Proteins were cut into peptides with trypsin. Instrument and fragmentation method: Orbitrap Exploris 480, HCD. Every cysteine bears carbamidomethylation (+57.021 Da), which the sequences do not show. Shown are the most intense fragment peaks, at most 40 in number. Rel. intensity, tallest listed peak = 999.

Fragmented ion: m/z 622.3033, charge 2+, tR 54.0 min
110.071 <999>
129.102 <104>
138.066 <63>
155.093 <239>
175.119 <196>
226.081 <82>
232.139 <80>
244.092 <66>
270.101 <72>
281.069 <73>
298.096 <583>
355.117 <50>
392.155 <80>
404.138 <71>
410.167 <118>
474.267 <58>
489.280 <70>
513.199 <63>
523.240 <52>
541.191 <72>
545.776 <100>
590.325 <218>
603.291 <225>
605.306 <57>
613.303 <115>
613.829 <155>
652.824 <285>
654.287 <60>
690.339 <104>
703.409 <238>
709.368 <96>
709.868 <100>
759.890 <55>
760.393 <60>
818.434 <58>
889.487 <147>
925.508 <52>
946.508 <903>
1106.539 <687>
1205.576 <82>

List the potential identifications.
HCGWLTAATAR
Match confidence: very high

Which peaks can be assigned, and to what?
110.07: H immonium, 946.51: y9+, 1106.54: y10+, 298.10: b2+, 703.41: y7+, 590.33: y6+, 175.12: y1+, 889.49: y8+, 613.30: prec-H2O++, 541.19: b4+, 270.10: a2+, 404.14: internal-CGW, 489.28: y5+, 513.20: a4+, 355.12: b3+
Likely co-fragmented peptide: ENTTIVDGSGAKTDIEGR [z=3] - 232.14: y2+, 244.09: b2+, 474.27: y4+, 690.34: y6+, 818.43: y7+, 1205.58: y12+